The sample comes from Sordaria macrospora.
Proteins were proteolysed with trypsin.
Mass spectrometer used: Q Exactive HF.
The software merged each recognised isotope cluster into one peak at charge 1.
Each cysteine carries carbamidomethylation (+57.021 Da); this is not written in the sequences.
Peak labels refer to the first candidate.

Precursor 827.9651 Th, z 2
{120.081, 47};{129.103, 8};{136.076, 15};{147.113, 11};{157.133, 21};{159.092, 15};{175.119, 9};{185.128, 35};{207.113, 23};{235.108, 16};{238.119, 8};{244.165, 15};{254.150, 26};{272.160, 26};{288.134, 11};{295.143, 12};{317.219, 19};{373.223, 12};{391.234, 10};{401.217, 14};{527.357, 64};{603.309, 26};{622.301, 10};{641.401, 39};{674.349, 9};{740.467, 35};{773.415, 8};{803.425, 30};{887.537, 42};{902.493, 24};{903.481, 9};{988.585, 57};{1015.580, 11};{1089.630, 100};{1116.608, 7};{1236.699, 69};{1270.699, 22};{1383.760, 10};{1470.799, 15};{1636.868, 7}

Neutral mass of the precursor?
Neutral mass = 2 × (m/z − 1.00728) = 1653.916 Da.

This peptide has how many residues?
15 amino acid residues.

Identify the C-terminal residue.
K, that is, lysine.

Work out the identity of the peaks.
{"y1 +K": 147.113, "y3 +GL": 317.219, "y5 +PI": 527.357, "y6 +N": 641.401, "y7 +V": 740.467, "y8 +F": 887.537, "y9 +T": 988.585, "y10 +T": 1089.630, "y11 +F": 1236.699, "y12 +F": 1383.760, "y13 +S": 1470.799, "b2 +LA": 185.128, "b3 +S": 272.160, "y1-H2O": 129.103, "b3-H2O": 254.150, "b4-H2O": 401.217, "a2": 157.133, "a3": 244.165, "internal SF-CO": 207.113, "internal SF": 235.108, "internal FF": 295.143, "imm. F": 120.081}

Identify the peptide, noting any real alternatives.
LASFFTTFVNPIGLK (99%)

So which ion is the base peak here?
The ion y10 gives the peak at m/z 1089.630; it corresponds to the last 10 residues (TTFVNPIGLK), charge 1+.

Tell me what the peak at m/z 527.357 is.
mz=527.357; ion=y5; description=the last 5 residues (PIGLK), charge 1+

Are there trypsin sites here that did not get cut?
Zero missed sites.